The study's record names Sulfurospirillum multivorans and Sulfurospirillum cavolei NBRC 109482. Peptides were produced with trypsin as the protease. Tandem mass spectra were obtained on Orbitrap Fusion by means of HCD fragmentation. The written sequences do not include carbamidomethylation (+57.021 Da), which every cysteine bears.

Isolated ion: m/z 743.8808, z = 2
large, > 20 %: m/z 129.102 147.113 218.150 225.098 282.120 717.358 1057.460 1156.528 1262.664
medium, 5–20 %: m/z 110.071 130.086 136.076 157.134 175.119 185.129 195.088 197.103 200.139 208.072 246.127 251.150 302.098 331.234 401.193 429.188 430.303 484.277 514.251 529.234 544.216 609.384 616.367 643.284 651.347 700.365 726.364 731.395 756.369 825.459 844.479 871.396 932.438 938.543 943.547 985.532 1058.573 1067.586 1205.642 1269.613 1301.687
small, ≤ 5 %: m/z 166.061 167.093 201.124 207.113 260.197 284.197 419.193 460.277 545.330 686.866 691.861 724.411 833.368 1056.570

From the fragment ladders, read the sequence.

From precursor m/z 743.8808 and charge 2+, the neutral mass comes to 1485.747 Da.

From the C-terminus, the y series, with water plus one proton (19.018) as its origin:
y1 147.113: +128.095 = K
y2 218.150: +71.037 = A
y3 331.234: +113.084 = L/I
y4 430.303: +99.069 = V
y5 545.330: +115.027 = D
y6 616.367: +71.037 = A
y7 731.395: +115.028 = D
y8 844.479: +113.084 = L/I
y9 943.547: +99.068 = V
y10 1058.573: +115.026 = D
y11 1205.642: +147.069 = F
y12 1262.664: +57.022 = G
From the final y ion to the whole peptide (MH+): 224.09 = a gap, perhaps H + S

b ladder as read from the N-terminus, with a proton (1.007) as the base:
b2 225.098: +224.091 = a gap, perhaps H + S
b3 282.120: +57.022 = G
b4 429.188: +147.068 = F
b5 544.216: +115.028 = D
b6 643.284: +99.068 = V
b7 756.369: +113.085 = L/I
b8 871.396: +115.027 = D
b ion 1057.460: +186.064 = a gap, perhaps W, or A + D, or E + G
b ion 1156.528: +99.068 = V
b ion 1269.613: +113.085 = L/I
Step from the final b ion to the whole peptide (MH+ - H2O): 199.13 = a gap, perhaps A + K

Combined: [gap 224.091]GFDVLDADVLAK. These steps give only the mass of each gap. Leu and Ile weigh the same, so both are written L.

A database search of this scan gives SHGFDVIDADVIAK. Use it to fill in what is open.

- SH: calculated 224.091, observed 224.091
The whole peptide comes to 1485.746 Da, against 1485.747 measured.

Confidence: 99%
Explained peaks: y1 +K at 147.113, y2 +A at 218.150, y3 +I at 331.234, y4 +V at 430.303, y5 +D at 545.330, y6 +A at 616.367, y7 +D at 731.395, y8 +I at 844.479, y9 +V at 943.547, y10 +D at 1058.573, y11 +F at 1205.642, y12 +G at 1262.664, y13^2 +H at 700.365, b2 +SH at 225.098, b3 +G at 282.120, b4 +F at 429.188, b5 +D at 544.216, b6 +V at 643.284, b7 +I at 756.369, b8 +D at 871.396, b10 +AD at 1057.460, b10^2 at 529.234, b11 +V at 1156.528, b12 +I at 1269.613, y1-H2O at 129.102, y1-NH3 at 130.086, y2-H2O at 200.139, y2-NH3 at 201.124, a2 at 197.103, a4 at 401.193, int. IA-CO at 157.134, int. HG-CO at 167.093, int. IA at 185.129, int. HG at 195.088, int. VIA at 284.197, int. DAD at 302.098, int. GFDV at 419.193, imm(H) at 110.071